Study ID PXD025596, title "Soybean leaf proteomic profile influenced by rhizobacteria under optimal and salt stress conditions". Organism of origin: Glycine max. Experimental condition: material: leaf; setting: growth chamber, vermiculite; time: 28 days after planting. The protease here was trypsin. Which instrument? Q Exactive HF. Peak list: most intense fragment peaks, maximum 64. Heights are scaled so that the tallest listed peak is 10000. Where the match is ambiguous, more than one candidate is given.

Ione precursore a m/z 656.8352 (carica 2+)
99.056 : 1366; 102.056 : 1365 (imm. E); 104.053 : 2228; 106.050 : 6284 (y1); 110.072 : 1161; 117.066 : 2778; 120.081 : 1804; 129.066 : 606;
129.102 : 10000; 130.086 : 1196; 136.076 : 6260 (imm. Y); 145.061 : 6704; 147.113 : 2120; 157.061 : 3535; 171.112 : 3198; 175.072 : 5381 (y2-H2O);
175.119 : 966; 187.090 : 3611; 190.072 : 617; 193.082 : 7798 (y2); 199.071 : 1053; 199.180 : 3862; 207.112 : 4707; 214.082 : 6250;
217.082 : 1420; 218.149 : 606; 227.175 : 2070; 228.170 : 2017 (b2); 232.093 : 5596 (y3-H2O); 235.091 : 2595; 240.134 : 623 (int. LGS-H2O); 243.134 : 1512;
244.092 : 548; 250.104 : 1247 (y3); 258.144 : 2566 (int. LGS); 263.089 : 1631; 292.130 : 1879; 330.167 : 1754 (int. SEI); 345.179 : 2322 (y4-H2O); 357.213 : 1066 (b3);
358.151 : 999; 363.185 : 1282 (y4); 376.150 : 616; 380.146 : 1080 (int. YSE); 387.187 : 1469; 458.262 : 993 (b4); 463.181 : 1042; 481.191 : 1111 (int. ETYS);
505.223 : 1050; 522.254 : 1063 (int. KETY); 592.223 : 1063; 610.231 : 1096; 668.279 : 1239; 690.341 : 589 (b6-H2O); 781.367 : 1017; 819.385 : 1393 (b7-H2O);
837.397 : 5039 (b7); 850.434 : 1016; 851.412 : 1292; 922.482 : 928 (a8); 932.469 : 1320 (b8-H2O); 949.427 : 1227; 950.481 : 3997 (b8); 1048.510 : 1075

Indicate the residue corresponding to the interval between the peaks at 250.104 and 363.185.
Subtraction gives 113.081, which matches the residue mass of leucine or isoleucine (L/I) (113.084).

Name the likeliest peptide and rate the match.
VKETYSEILGSS
Match confidence: 99%